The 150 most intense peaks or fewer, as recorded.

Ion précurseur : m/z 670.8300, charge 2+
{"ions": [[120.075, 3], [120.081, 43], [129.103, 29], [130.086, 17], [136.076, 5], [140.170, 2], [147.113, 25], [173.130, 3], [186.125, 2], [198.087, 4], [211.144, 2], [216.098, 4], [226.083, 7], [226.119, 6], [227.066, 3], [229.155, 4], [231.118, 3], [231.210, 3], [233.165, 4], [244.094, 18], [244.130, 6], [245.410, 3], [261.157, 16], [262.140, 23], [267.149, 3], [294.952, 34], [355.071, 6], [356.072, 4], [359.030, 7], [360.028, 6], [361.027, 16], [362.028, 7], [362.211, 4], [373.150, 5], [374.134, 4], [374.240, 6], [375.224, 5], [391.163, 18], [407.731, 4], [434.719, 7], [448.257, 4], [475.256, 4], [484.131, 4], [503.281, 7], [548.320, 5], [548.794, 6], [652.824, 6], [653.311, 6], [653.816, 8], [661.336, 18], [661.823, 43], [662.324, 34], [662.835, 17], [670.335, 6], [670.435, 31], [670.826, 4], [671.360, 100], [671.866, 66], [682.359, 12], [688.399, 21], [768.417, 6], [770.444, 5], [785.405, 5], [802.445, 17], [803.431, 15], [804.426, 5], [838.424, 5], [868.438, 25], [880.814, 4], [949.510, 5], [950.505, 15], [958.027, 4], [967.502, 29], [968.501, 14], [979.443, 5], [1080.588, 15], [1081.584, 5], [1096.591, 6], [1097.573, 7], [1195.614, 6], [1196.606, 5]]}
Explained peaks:
mz,ion
147.113,y1+
261.157,y2+
374.240,y3+
503.281,y4+
688.399,y6+
803.431,y7+
950.505,y8+
1097.573,y9+
244.094,b2+
391.163,b3+
129.103,y1-H2O+
130.086,y1-NH3+
244.130,y2-NH3+
785.405,y7-H2O+
226.083,b2-H2O+
227.066,b2-NH3+
373.150,b3-H2O+
374.134,b3-NH3+
216.098,a2+
661.823,parent-H2O++
670.826,parent++
186.125,internal GK
120.081,imm. F
662.324,parent-H2O++ isotope
Rank 1: QDFFN[Deamidated]GKELNK
Estimated confidence: likely
Alternative assignments: QDFFNGKELNK via the M+1 peak (unlikely)

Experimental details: Taxon: Homo sapiens. Method used for fragmentation: HCD.